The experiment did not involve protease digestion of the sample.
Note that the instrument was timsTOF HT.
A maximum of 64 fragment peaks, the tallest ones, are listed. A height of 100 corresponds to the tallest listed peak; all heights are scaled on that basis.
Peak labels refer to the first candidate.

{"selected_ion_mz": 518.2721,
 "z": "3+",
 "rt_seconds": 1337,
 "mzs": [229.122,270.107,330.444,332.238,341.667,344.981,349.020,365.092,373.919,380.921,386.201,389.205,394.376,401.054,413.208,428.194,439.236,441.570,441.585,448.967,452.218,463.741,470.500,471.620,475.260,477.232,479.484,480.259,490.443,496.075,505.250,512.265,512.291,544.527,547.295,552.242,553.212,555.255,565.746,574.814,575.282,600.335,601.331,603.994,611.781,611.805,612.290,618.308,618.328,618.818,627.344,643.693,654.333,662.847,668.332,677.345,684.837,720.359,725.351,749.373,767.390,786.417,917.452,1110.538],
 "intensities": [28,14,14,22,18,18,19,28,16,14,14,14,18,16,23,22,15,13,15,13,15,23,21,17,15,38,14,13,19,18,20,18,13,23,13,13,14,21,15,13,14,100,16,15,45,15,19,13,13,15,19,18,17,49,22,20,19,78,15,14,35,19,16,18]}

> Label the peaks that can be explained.
y6 = 600.335, y7 = 786.417, y8 = 917.452, y12++ = 662.847, y13++ = 720.359, b2 = 229.122, b7 = 767.390, b8++ = 477.232, b11++ = 611.781, b12++ = 668.332, y11-NH3++ = 618.818, y12-NH3++ = 654.333, b6-H2O = 618.328, b7-H2O = 749.373, p-H2O+++ = 512.265, int. PGD = 270.107, int. DAAK = 386.201, int. HMWP = 552.242

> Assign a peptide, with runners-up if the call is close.
1) LDAAKHMWPGDIKA | very strong, 99%

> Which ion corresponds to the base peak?
The signal at m/z 600.335 corresponds to y6, namely the last 6 residues (PGDIKA), charge 1+.

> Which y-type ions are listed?
y6, y7, y8, y12 and y13.